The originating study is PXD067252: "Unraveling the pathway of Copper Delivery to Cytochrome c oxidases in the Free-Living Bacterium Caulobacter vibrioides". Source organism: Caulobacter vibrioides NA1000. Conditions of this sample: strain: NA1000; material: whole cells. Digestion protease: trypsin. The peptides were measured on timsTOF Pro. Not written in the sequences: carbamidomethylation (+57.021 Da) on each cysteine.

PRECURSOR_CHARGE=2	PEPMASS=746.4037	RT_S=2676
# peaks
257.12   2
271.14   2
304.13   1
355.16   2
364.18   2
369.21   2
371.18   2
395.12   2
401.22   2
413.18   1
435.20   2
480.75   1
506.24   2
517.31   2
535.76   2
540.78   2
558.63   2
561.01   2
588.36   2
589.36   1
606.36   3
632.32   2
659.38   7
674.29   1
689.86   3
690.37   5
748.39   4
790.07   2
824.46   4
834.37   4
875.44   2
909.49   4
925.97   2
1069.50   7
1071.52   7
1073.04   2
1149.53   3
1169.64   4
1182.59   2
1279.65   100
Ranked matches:
1. IVPICSYAAAWLK (prob. 0.99)
Modified residues: only the fixed ones
Calculated mass: 1490.7956 Da
Mass error: -1.8 ppm
Share of listed intensity explained: 62%
Bonds covered: 7 of 12
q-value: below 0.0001
From protein: Acetyltransferase (CCNA_00937, A0A0H3C869)
Protein positions: 69-81
Species: Caulobacter vibrioides
Order not shown by the fragments: S6-Y7, A10-K13
Peak identities:
517.31,y4
659.38,y6
689.86,y12++
909.49,y8
1069.50,y9
1182.59,y10
1279.65,y11